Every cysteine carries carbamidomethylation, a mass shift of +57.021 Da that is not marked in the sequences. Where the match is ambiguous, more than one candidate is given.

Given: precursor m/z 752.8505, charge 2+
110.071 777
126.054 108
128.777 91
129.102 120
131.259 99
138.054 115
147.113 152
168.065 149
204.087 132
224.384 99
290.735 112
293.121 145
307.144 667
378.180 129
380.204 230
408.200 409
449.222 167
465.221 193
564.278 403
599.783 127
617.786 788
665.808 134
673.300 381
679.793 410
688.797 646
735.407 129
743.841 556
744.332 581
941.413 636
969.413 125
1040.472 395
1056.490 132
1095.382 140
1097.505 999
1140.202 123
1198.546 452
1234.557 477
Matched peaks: y_1 +K (147.113); y_2 +C (307.144); y_3 +A (378.180); y_4 +A (449.222); y_9 (941.413); y_10 +V (1040.472); y_11 +G (1097.505); y_12 +H (1234.557); y_12^2+ (617.786); b_4 (408.200); b_5 +G (465.221); b_11 (1056.490); b_13 +AA (1198.546); b_13^2+ (599.783); b_14^2+ +C (679.793); y_1-H2O (129.102); y_13-NH3^2+ (673.300); a_4 (380.204); precursor-H2O^2+ (743.841); precursor-NH3^2+ (744.332); H immonium (110.071)
Candidate peptides:
* AAQHGVGAVNEAACK plus a sodium ion in place of a proton (+21.982 Da), site not determined | 0.90
From protein: Hcy-binding domain-containing protein (TRIADDRAFT_63716, B3RR62)
Residues: 131-145
Neutral mass: 1503.686 Da

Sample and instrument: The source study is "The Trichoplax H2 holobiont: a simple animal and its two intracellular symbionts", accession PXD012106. Organism: Trichoplax sp. H2. Recorded for this sample: material: whole animals. The peptides come from proteins digested with trypsin. MS/MS on Q Exactive, fragmentation by HCD.